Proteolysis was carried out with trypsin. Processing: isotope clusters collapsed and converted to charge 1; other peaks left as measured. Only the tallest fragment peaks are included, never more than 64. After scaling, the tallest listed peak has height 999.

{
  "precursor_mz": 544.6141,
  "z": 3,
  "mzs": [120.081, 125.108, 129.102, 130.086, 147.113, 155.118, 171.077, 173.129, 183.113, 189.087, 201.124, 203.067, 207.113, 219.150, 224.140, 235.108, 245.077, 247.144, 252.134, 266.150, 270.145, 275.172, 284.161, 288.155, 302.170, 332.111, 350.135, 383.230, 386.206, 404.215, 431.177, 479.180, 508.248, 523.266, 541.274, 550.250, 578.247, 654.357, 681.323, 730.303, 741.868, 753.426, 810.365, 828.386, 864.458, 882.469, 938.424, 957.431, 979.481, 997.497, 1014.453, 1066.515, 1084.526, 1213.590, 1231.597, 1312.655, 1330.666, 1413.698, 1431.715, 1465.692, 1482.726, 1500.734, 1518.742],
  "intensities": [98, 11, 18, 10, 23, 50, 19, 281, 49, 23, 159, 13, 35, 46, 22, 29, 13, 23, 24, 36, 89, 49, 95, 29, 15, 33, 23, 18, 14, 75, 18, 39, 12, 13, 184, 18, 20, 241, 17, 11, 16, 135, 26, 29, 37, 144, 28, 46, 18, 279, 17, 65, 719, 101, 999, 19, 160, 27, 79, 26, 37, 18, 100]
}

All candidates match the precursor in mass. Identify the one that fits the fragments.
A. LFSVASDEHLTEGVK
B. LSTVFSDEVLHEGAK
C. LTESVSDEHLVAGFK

Option: B; peptide: LSTVFSDEVLHEGAK. Matches (b and y ions) = 2 for A, 15 for B and 2 for C.

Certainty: 99%
Peak annotations: 147.113 [y1], 275.172 [y3], 404.215 [y4], 541.274 [y5], 654.357 [y6], 753.426 [y7], 882.469 [y8], 997.497 [y9], 1084.526 [y10], 1231.597 [y11], 1330.666 [y12], 1431.715 [y13], 1518.742 [y14], 201.124 [b2], 302.170 [b3], 129.102 [y1-H2O], 130.086 [y1-NH3], 386.206 [y4-H2O], 523.266 [y5-H2O], 864.458 [y8-H2O], 979.481 [y9-H2O], 1066.515 [y10-H2O], 1213.590 [y11-H2O], 1312.655 [y12-H2O], 1413.698 [y13-H2O], 1500.734 [y14-H2O], 183.113 [b2-H2O], 284.161 [b3-H2O], 383.230 [b4-H2O], 173.129 [a2], 171.077 [internal ST-H2O], 189.087 [internal ST], 203.067 [internal SD], 207.113 [internal FS-CO], 219.150 [internal VF-CO], 235.108 [internal FS], 245.077 [internal DE], 247.144 [internal VF], 270.145 [internal STV-H2O], 288.155 [internal STV], 332.111 [internal SDE], 350.135 [internal FSD], 431.177 [internal SDEV], 479.180 [internal FSDE], 120.081 [F immonium]